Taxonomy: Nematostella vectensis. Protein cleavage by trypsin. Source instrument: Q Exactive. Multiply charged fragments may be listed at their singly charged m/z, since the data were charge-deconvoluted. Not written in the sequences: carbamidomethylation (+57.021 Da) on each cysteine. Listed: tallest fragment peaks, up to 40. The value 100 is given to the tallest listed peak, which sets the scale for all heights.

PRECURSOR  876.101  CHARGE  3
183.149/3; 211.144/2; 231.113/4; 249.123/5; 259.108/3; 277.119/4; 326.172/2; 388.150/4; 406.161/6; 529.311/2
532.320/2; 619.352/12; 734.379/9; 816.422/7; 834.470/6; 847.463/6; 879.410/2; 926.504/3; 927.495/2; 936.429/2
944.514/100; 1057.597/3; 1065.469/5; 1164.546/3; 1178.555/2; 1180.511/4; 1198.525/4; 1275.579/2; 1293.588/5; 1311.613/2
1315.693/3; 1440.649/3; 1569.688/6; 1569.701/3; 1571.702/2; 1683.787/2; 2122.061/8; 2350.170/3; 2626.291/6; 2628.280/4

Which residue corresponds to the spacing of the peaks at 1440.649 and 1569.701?
The residue matching the gap of 129.052 is glutamate (E), residue mass 129.043.

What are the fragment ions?
183.149,int IP-CO
211.144,int IP
249.123,a(2)
259.108,b(2)-H2O
277.119,b(2)
326.172,int PLD
388.150,b(3)-H2O
406.161,b(3)
529.311,y(10)++
532.320,y(5)
619.352,y(6)
734.379,y(7)
847.463,y(8)
926.504,y(9)-H2O
927.495,y(9)-NH3
944.514,y(9)
1057.597,y(10)
1180.511,b(10)-H2O
1198.525,b(10)
1293.588,b(11)-H2O
1311.613,b(11)
1315.693,y(12)
1440.649,b(12)
1569.701,b(13)
2122.061,y(19)
2350.170,y(21)
2626.291,prec

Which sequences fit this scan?
EFEVGEDKYTIEEIPLDSGATRK (confidence 0.99)

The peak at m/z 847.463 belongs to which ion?
mz=847.463; ion=y(8); description=the last 8 residues (LDSGATRK), charge 1+

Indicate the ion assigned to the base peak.
Peak at m/z 944.514, assigned y(9): the last 9 residues (PLDSGATRK), charge 1+.

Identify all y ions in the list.
y5, y6, y7, y8, y9, y10, y12, y19 and y21.

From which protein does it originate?
Uncharacterized protein (NEMVEDRAFT_v1g243058, A7S5T2), residues 290 to 312 (not unique: other genes encoding it, 3).